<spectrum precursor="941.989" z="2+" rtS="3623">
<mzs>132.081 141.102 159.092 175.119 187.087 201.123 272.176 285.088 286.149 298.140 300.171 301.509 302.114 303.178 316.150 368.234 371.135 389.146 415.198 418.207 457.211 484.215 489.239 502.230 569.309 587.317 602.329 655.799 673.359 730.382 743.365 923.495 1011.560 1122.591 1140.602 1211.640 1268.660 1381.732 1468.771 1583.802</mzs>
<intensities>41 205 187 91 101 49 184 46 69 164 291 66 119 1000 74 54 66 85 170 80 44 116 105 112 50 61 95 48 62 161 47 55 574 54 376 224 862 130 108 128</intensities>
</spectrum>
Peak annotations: 159.09 imm. W, 175.12 y1, 201.12 int(SL), 272.18 a2, 286.15 y2-NH3, 298.14 int(EAP), 300.17 b2, 302.11 int(WD), 303.18 y2, 316.15 int(DSL), 371.14 int(WDS-H2O), 389.15 int(WDS), 415.20 b3, 418.21 y3, 484.22 b4-H2O, 489.24 y4, 502.23 b4, 602.33 y5, 673.36 y6, 730.38 y7, 743.37 b7, 923.50 y9-NH3, 1011.56 y10, 1122.59 y11-H2O, 1140.60 y11, 1211.64 y12, 1268.66 y13, 1381.73 y14, 1468.77 y15, 1583.80 y16
Match: LWDSLGAEAPLGALADQR [secure, 99%]
Mods: none
Chemical formula: C83H131N23O27
Measured neutral mass: 1881.963 Da
Residues whose order the peaks leave open: L1-W2, A9-L11

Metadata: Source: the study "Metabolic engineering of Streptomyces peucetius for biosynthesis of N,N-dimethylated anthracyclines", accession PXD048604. The sample is from Streptomyces peucetius subsp. caesius. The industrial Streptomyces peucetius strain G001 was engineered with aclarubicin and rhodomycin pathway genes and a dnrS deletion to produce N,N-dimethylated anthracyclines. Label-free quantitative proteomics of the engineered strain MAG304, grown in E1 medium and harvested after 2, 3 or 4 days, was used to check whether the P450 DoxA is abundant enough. Protease used: trypsin. The fragmentation method was HCD, and the measurements were made on Q Exactive HF.